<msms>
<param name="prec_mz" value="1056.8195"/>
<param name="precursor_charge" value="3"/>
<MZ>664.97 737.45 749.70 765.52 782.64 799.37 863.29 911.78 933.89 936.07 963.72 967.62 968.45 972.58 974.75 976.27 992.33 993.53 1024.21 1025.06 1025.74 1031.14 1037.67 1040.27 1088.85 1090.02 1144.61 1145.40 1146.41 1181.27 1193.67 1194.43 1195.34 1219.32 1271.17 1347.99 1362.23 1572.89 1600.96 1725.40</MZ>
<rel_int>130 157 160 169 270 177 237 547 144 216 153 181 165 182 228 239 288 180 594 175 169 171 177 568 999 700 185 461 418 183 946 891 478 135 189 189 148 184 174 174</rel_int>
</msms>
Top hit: not identified

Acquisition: The sample material stems from Arabidopsis thaliana. Sample details: strain: Columbia-0; genotype: wild type; time: 10 d growth, 5 min treatment; medium: modified Murashige and Skoog liquid medium with 1% sucrose; extract: soluble fraction, phosphopeptides enriched by TiO2; fraction: SCX fraction 6. Spectra from LTQ Orbitrap. Fragments were measured at unit resolution, so match them within 0.5 m/z.